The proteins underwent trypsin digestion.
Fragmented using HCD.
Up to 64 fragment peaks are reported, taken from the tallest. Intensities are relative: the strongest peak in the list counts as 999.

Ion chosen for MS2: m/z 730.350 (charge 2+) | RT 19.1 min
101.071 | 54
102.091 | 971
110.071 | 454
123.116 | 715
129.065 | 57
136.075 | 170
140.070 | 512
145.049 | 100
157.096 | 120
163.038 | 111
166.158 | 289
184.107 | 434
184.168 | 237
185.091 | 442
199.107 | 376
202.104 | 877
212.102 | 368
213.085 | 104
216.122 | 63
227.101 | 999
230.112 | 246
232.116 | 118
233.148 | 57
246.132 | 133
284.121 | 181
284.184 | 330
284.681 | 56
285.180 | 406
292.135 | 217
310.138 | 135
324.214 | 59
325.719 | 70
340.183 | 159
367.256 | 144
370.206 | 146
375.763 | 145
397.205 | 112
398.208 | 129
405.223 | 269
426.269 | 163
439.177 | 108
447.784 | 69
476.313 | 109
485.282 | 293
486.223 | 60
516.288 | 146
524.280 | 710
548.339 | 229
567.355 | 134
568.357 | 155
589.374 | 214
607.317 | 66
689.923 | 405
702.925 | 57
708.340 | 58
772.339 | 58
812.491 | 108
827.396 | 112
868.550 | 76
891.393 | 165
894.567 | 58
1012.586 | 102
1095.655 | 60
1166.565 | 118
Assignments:
233.148 → y2 +LT
370.206 → y3 +H
524.280 → y5 +PG
891.393 → y8 +GYM[Oxidation]
230.112 → b2 +QT
607.317 → y6-CH4SO
827.396 → y8-CH4SO
212.102 → b2-H2O
213.085 → b2-NH3
310.138 → b3-NH3
439.177 → b4-NH3
772.339 → b7-NH3
101.071 → a1
110.071 → immonium H
136.075 → immonium Y
Leading candidate: QTPEIGYM[Oxidation]PGHLT
Reliability: more likely than not